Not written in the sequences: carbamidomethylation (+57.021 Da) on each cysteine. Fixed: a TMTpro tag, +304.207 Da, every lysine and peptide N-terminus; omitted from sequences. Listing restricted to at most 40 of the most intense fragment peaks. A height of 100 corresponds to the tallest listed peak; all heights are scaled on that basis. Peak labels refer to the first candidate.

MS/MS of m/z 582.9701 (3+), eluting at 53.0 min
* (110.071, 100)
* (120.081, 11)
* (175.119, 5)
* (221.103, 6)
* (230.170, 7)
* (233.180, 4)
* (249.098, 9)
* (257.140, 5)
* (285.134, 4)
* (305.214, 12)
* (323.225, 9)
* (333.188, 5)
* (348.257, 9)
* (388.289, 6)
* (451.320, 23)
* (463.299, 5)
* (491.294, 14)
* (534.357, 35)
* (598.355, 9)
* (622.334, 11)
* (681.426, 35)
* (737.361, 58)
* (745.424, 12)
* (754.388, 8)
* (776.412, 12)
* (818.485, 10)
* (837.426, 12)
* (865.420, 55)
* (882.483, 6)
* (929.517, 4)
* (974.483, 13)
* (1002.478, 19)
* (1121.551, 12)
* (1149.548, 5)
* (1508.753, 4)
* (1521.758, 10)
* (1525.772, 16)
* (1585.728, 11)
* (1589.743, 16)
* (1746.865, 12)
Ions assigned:
451.32,y1 +K
598.36,y2 +M(+15.99)
745.42,y3 +F
882.48,y4 +H
491.29,b1 +W
622.33,b2 +M
737.36,b3 +D
865.42,b4 +Q
1002.48,b5 +H
1149.55,b6 +F
534.36,y2-CH4SO
681.43,y3-CH4SO
818.49,y4-CH4SO
463.30,a1
837.43,a4
974.48,a5
1121.55,a6
257.14,internal-HF-CO
285.13,internal-HF
110.07,Imm-H
120.08,Imm-F
305.21,tag ion
Best match: WMDQHFM(+15.99)K
Match confidence: 99%
Modifications: oxidation on M7 | Error: +0.3 ppm | Backbone bonds with an ion: 7 of 7 | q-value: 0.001 | From protein: Glucose-6-phosphate isomerase (Gpi, Q6P6V0) | Location: 302-309 | Taxon: Rattus norvegicus | Measured neutral mass: 1745.888 Da | Specificity: one end was not made by the enzyme

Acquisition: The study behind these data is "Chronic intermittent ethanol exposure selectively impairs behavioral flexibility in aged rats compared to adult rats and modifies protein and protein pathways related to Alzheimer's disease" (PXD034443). The sample was obtained from Rattus norvegicus. The sample: material: hippocampus; time: aged (70 weeks old at start); tmt mix: ethanol gavage and water gavage rats; fraction: 11. Digestion enzyme: trypsin. Instrument = Q Exactive HF.